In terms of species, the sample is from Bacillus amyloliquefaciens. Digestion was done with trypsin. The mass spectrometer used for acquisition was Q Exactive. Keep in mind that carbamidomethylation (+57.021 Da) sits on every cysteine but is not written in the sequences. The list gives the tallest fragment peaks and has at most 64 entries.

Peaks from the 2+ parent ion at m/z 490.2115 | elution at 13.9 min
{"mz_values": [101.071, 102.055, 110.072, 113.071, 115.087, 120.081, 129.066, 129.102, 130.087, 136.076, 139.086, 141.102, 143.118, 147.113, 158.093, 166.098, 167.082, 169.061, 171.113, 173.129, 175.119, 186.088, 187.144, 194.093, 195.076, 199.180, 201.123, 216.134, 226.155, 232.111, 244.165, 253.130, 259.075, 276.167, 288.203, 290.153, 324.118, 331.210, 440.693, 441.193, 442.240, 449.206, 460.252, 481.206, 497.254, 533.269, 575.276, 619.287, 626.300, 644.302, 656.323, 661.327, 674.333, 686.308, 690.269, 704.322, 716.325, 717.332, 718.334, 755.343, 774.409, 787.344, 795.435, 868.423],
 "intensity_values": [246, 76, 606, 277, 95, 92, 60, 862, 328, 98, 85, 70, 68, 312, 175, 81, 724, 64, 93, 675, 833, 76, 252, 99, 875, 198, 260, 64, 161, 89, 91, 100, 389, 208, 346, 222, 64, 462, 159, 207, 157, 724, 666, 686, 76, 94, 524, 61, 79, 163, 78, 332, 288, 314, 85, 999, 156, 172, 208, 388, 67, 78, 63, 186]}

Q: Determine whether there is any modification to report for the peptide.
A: Yes. Modification entry: oxidation on M2.

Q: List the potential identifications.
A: QM[Oxidation]EDEGVR (secure, 99%)

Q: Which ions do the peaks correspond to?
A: a1 101.071 | Imm-E 102.055 | y1-NH3 158.093 | y1 175.119 | b2-NH3 259.075 | y3 331.210 | y4-H2O 442.240 | y4 460.252 | parent-H2O²⁺ 481.206 | y5 575.276 | y6-H2O 686.308 | y6 704.322

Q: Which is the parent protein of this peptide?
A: Arabinogalactan endo-beta-1,4-galactanase (PV946_10400, A0AAP3YED0), residues 49 to 56.